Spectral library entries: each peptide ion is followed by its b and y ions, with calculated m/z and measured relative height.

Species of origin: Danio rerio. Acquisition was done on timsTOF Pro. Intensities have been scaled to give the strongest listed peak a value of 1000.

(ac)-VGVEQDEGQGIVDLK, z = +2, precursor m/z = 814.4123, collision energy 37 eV
m/z 260.197, intensità 566 <y2>
m/z 375.224, intensità 790 <y3>
m/z 474.292, intensità 447 <y4>
m/z 587.376, intensità 750 <y5>
m/z 644.398, intensità 290 <y6>
m/z 772.456, intensità 1000 <y7>
m/z 829.478, intensità 566 <y8>
m/z 958.520, intensità 118 <y9>
m/z 1073.547, intensità 316 <y10>
m/z 1201.606, intensità 263 <y11>
m/z 1253.601, intensità 145 <b12>
m/z 1330.649, intensità 118 <y12>

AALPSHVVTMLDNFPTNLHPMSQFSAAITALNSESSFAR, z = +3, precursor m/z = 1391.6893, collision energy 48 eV
m/z 440.250, intensità 490 <b5>
m/z 567.289, intensità 184 <y5>
m/z 577.309, intensità 714 <b6>
m/z 775.446, intensità 224 <b8>
m/z 783.363, intensità 490 <y7>
m/z 897.406, intensità 633 <y8>
m/z 1030.025, intensità 449 <b19 2+>
m/z 1058.012, intensità 469 <y20 2+>
m/z 1126.542, intensità 1000 <y21 2+>
m/z 1182.575, intensità 326 <y11>
m/z 1187.588, intensità 204 <b22 2+>

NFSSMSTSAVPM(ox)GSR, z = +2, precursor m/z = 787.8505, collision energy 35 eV
m/z 262.119, intensità 66 <b2>
m/z 319.172, intensità 335 <y3>
m/z 349.151, intensità 303 <b3>
m/z 436.183, intensità 290 <b4>
m/z 563.261, intensità 1000 <y5>
m/z 567.223, intensità 132 <b5>
m/z 654.255, intensità 59 <b6>
m/z 662.329, intensità 368 <y6>
m/z 733.366, intensità 290 <y7>
m/z 755.303, intensità 211 <b7>
m/z 820.398, intensità 171 <y8>
m/z 842.335, intensità 59 <b8>
m/z 913.372, intensità 79 <b9>
m/z 921.446, intensità 309 <y9>
m/z 1008.478, intensità 243 <y10>
m/z 1012.440, intensità 243 <b10>
m/z 1139.518, intensità 66 <y11>
m/z 1226.550, intensità 191 <y12>

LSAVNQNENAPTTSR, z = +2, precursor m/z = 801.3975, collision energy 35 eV
m/z 262.151, intensità 410 <y2>
m/z 272.160, intensità 634 <b3>
m/z 363.199, intensità 75 <y3>
m/z 371.229, intensità 224 <b4>
m/z 464.246, intensità 313 <y4>
m/z 485.272, intensità 90 <b5>
m/z 561.299, intensità 1000 <y5>
m/z 613.330, intensità 231 <b6>
m/z 632.336, intensità 202 <y6>
m/z 727.373, intensità 276 <b7>
m/z 746.379, intensità 269 <y7>
m/z 856.416, intensità 149 <b8>
m/z 875.422, intensità 82 <y8>
m/z 970.459, intensità 261 <b9>
m/z 989.465, intensità 202 <y9>
m/z 1041.496, intensità 187 <b10>
m/z 1117.523, intensità 254 <y10>
m/z 1231.566, intensità 172 <y11>
m/z 1330.635, intensità 82 <y12>

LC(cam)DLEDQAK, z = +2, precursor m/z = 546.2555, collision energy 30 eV
m/z 218.150, intensità 280 <y2>
m/z 274.122, intensità 125 <b2>
m/z 346.208, intensità 500 <y3>
m/z 389.149, intensità 545 <b3>
m/z 461.235, intensità 555 <y4>
m/z 502.233, intensità 145 <b4>
m/z 590.278, intensità 970 <y5>
m/z 631.276, intensità 165 <b5>
m/z 703.362, intensità 1000 <y6>
m/z 746.303, intensità 50 <b6>
m/z 818.389, intensità 545 <y7>
m/z 874.361, intensità 45 <b7>
m/z 945.398, intensità 130 <b8>
m/z 978.420, intensità 485 <y8>

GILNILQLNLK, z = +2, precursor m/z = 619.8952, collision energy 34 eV
m/z 260.197, intensità 71 <y2>
m/z 284.197, intensità 183 <b3>
m/z 374.240, intensità 298 <y3>
m/z 398.240, intensità 186 <b4>
m/z 487.324, intensità 351 <y4>
m/z 511.324, intensità 126 <b5>
m/z 615.382, intensità 455 <y5>
m/z 624.408, intensità 24 <b6>
m/z 728.466, intensità 1000 <y6>
m/z 752.466, intensità 23 <b7>
m/z 841.551, intensità 435 <y7>
m/z 865.551, intensità 13 <b8>
m/z 955.594, intensità 646 <y8>
m/z 979.594, intensità 13 <b9>
m/z 1068.678, intensità 135 <y9>
m/z 1092.678, intensità 9 <b10>

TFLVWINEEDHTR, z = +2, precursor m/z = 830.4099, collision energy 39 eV
m/z 249.123, intensità 640 <b2>
m/z 362.207, intensità 220 <b3>
m/z 413.226, intensità 700 <y3>
m/z 461.276, intensità 720 <b4>
m/z 528.253, intensità 660 <y4>
m/z 647.355, intensità 740 <b5>
m/z 657.295, intensità 1000 <y5>
m/z 760.439, intensità 540 <b6>
m/z 900.381, intensità 460 <y7>
m/z 1013.465, intensità 220 <y8>
m/z 1199.544, intensità 720 <y9>
m/z 1298.612, intensità 480 <y10>

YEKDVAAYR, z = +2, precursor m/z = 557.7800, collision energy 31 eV
m/z 293.113, intensità 252 <b2>
m/z 338.182, intensità 233 <y2>
m/z 409.219, intensità 444 <y3>
m/z 421.208, intensità 156 <b3>
m/z 480.257, intensità 1000 <y4>
m/z 536.235, intensità 221 <b4>
m/z 579.325, intensità 254 <y5>
m/z 635.304, intensità 45 <b5>
m/z 694.352, intensità 506 <y6>
m/z 706.341, intensità 30 <b6>
m/z 777.378, intensità 30 <b7>
m/z 822.447, intensità 431 <y7>
m/z 940.441, intensità 58 <b8>
m/z 951.489, intensità 198 <y8>

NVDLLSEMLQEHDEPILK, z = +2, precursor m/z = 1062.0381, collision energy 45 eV
m/z 214.119, intensità 603 <b2>
m/z 260.197, intensità 765 <y2>
m/z 329.146, intensità 574 <b3>
m/z 373.281, intensità 162 <y3>
m/z 442.230, intensità 618 <b4>
m/z 470.334, intensità 1000 <y4>
m/z 555.314, intensità 618 <b5>
m/z 599.376, intensità 441 <y5>
m/z 642.346, intensità 632 <b6>
m/z 714.403, intensità 441 <y6>
m/z 771.388, intensità 750 <b7>
m/z 851.462, intensità 809 <y7>
m/z 902.429, intensità 353 <b8>
m/z 980.505, intensità 485 <y8>
m/z 1015.513, intensità 485 <b9>
m/z 1108.563, intensità 559 <y9>
m/z 1143.571, intensità 647 <b10>
m/z 1221.647, intensità 382 <y10>
m/z 1568.762, intensità 191 <y13>

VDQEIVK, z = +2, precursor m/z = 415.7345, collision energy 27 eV
m/z 343.161, intensità 604 <b3>
m/z 359.265, intensità 642 <y3>
m/z 472.204, intensità 415 <b4>
m/z 488.308, intensità 396 <y4>
m/z 585.288, intensità 528 <b5>
m/z 616.366, intensità 717 <y5>
m/z 731.393, intensità 1000 <y6>

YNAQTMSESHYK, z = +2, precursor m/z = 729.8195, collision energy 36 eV
m/z 278.114, intensità 686 <b2>
m/z 349.151, intensità 353 <b3>
m/z 477.209, intensità 549 <b4>
m/z 534.267, intensità 490 <y4>
m/z 709.297, intensità 196 <b6>
m/z 750.342, intensità 667 <y6>
m/z 982.430, intensità 1000 <y8>
m/z 1110.488, intensità 373 <y9>
m/z 1181.526, intensità 667 <y10>

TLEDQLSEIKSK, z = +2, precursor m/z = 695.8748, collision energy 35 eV
m/z 215.139, intensità 177 <b2>
m/z 234.145, intensità 490 <y2>
m/z 344.182, intensità 156 <b3>
m/z 362.240, intensità 265 <y3>
m/z 459.209, intensità 1000 <b4>
m/z 475.324, intensità 347 <y4>
m/z 587.267, intensità 122 <b5>
m/z 604.366, intensità 190 <y5>
m/z 691.398, intensità 469 <y6>
m/z 700.351, intensità 361 <b6>
m/z 787.383, intensità 292 <b7>
m/z 804.483, intensità 279 <y7>
m/z 932.541, intensità 646 <y8>
m/z 1029.510, intensità 143 <b9>
m/z 1047.568, intensità 129 <y9>
m/z 1176.611, intensità 136 <y10>